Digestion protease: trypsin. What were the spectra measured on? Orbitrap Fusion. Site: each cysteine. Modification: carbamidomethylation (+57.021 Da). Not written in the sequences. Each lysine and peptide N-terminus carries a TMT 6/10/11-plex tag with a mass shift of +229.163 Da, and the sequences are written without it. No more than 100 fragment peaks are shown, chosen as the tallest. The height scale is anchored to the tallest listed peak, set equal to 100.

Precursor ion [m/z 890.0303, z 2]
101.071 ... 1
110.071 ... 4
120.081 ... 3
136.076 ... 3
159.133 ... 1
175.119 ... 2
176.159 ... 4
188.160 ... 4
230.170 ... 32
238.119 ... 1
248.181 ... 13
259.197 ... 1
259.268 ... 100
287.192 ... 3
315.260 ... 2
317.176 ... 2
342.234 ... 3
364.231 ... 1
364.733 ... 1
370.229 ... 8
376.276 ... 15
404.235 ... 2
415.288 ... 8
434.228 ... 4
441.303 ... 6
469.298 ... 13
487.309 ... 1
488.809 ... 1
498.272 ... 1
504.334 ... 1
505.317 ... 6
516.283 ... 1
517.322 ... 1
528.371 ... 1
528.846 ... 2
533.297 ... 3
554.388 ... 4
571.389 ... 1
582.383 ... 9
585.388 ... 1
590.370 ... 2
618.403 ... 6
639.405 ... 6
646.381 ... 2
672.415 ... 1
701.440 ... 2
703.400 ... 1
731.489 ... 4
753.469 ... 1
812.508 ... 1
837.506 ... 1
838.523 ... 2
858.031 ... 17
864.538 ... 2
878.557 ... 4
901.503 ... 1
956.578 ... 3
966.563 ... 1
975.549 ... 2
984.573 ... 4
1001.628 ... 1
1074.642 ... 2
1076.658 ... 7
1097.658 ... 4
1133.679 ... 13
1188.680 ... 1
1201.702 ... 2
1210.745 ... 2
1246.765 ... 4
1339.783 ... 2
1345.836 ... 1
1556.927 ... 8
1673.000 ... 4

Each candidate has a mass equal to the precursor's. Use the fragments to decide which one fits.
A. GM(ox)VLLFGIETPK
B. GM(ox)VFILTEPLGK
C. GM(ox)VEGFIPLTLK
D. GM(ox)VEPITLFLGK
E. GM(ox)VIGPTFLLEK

The answer is E, GM(ox)VIGPTFLLEK. The b and y ion matches total 9 for A, 6 for B, 6 for C, 6 for D and 15 for E.

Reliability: 0.99
Peak annotations:
120.08 → imm(F)
230.17 → whole tag
259.20 → a1+
287.19 → b1+
370.23 → b2-CH4SO+
376.28 → y1+
434.23 → b2+
469.30 → b3-CH4SO+
487.31 → y2-H2O+
505.32 → y2+
533.30 → b3+
582.38 → b4-CH4SO+
618.40 → y3+
639.41 → b5-CH4SO+
646.38 → b4+
703.40 → b5+
731.49 → y4+
837.51 → b7-CH4SO+
858.03 → prec-CH4SO++
878.56 → y5+
901.50 → b7+
984.57 → b8-CH4SO+
1076.66 → y7+
1097.66 → b9-CH4SO+
1133.68 → y8+
1210.75 → b10-CH4SO+
1246.77 → y9+
1339.78 → b11-CH4SO+
1345.84 → y10+